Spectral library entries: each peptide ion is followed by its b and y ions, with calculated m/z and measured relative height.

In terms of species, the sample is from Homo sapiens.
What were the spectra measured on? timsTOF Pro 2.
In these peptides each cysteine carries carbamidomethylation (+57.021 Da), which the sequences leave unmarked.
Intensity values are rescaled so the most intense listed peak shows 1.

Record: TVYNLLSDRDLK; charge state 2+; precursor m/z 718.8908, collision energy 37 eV
[1290.669,0.46] b11+
[1177.585,0.57] b10+
[1073.595,1.00] y9+
[959.552,0.11] y8+
[846.468,0.74] y7+
[733.384,0.11] y6+
[704.398,0.43] b6+
[591.314,0.31] b5+
[531.325,0.60] y4+
[260.197,0.64] y2+

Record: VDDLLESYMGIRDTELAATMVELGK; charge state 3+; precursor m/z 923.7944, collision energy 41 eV
[1335.654,0.08] y24++
[1278.140,0.28] y23++
[1262.666,0.17] y12+
[1220.627,0.47] y22++
[1164.085,0.61] y21++
[1107.543,0.59] y20++
[1047.507,0.50] b19++
[1043.021,0.45] y19++
[1032.576,0.30] y10+
[999.505,0.49] y18++
[961.464,0.34] b17++
[925.946,0.52] b16++
[919.492,0.62] y9+
[917.974,0.51] y17++
[869.404,0.68] b15++
[852.453,0.42] y16++
[848.455,0.45] y8+
[777.417,0.08] y7+
[772.372,0.69] b7+
[767.401,0.60] y14++
[754.359,0.29] b13++
[685.340,0.58] b6+
[676.370,0.44] y6+
[631.837,0.46] y12++
[556.298,1.00] b5+
[446.261,0.23] y4+
[443.214,0.79] b4+
[330.130,0.89] b3+

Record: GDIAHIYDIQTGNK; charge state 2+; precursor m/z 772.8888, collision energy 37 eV
[1398.665,0.11] b13+
[1284.622,0.11] b12+
[1259.638,0.30] y11+
[1188.601,0.49] y10+
[1126.553,1.00] b10+
[1051.542,0.87] y9+
[998.494,0.27] b9+
[938.458,0.99] y8+
[885.410,0.67] b8+
[775.394,0.57] y7+
[770.383,0.48] b7+
[660.367,0.89] y6+
[607.320,0.53] b6+
[494.236,0.27] b5+
[419.225,0.82] y4+
[357.177,0.35] b4+
[318.177,0.99] y3+

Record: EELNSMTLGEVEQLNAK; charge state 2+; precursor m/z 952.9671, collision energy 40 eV
[1419.715,0.59] y13+
[1332.683,0.51] y12+
[1201.642,0.80] y11+
[1100.595,0.79] y10+
[987.511,0.70] y9+
[918.424,0.38] b8+
[805.340,0.77] b7+
[801.446,0.56] y7+
[704.292,0.70] b6+
[702.378,0.30] y6+
[573.336,0.51] y5+
[573.251,1.00] b5+
[259.092,0.60] b2+

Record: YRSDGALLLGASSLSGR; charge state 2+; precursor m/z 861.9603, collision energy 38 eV
[1204.632,0.93] b12+
[1201.690,0.55] y13+
[989.541,1.00] b9+
[960.547,0.89] y10+
[522.231,0.48] b4+

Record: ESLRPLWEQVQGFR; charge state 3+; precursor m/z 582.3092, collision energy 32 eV
[1259.653,0.67] y10+
[1162.600,0.32] y9+
[1139.584,0.59] b9+
[1011.526,0.49] b8+
[882.483,0.42] b7+
[863.437,0.54] y7+
[808.439,0.49] y13++
[764.923,0.66] y12++
[734.394,0.93] y6+
[708.381,0.80] y11++
[696.404,0.66] b6+
[630.330,0.36] y10++
[606.336,0.59] y5+
[583.320,0.50] b5+
[507.267,0.75] y4+
[486.267,0.60] b4+
[441.745,0.75] b7++
[379.209,1.00] y3+

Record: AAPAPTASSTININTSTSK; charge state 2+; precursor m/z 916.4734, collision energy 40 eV
[1521.776,0.12] y15+
[1424.723,0.51] y14+
[1252.638,0.49] y12+
[1165.606,0.29] y11+
[1078.574,0.27] y10+
[977.526,0.57] y9+
[864.442,1.00] y8+
[754.373,0.43] b9+
[637.315,0.31] y6+
[580.309,0.35] b7+
[509.272,0.80] b6+

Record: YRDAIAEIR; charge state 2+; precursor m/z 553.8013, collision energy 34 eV
[932.484,0.74] b8+
[819.400,1.00] b7+
[787.431,0.42] y7+
[690.357,0.56] b6+
[672.404,0.27] y6+
[619.320,0.54] b5+
[601.367,0.56] y5+
[488.283,0.12] y4+
[417.246,0.75] y3+
[320.172,0.98] b2+
[288.203,0.88] y2+

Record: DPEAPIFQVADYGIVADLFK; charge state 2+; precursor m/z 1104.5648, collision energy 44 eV
[1585.826,0.83] y14+
[1516.732,0.26] b14+
[1438.758,0.83] y13+
[1346.626,0.82] b12+
[1310.699,0.61] y12+
[1211.631,0.92] y11+
[1140.594,0.53] y10+
[1068.536,1.00] b10+
[1025.567,0.29] y9+
[997.499,0.89] b9+
[898.430,0.53] b8+
[862.503,0.61] y8+
[805.482,0.45] y7+
[770.372,0.93] b7+
[692.398,0.14] y6+
[623.304,0.89] b6+
[593.329,0.82] y5+
[522.292,0.63] y4+
[510.219,0.68] b5+
[413.167,0.96] b4+
[342.130,0.72] b3+

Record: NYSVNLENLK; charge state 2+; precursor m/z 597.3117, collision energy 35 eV
[1079.573,0.14] y9+
[916.510,0.59] y8+
[829.478,0.51] y7+
[730.409,0.11] y6+
[616.366,0.40] y5+
[503.282,1.00] y4+
[374.240,0.11] y3+
[278.114,0.81] b2+

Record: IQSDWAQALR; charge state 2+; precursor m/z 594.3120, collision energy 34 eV
[946.474,1.00] y8+
[859.442,0.49] y7+
[744.415,0.62] y6+
[558.336,0.40] y5+
[487.299,0.30] y4+
[359.240,0.49] y3+

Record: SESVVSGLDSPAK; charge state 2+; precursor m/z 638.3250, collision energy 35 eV
[1059.568,0.44] y11+
[873.468,0.74] y9+
[774.399,0.65] y8+
[687.367,0.74] y7+
[630.346,0.40] y6+
[517.262,0.79] y5+
[403.182,1.00] b4+
[315.203,0.97] y3+
[304.114,0.92] b3+

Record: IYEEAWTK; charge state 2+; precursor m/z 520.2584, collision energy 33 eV
[926.425,0.76] y7+
[763.362,0.91] y6+
[634.320,1.00] y5+
[505.277,0.49] y4+
[434.240,0.77] y3+
[248.160,0.30] y2+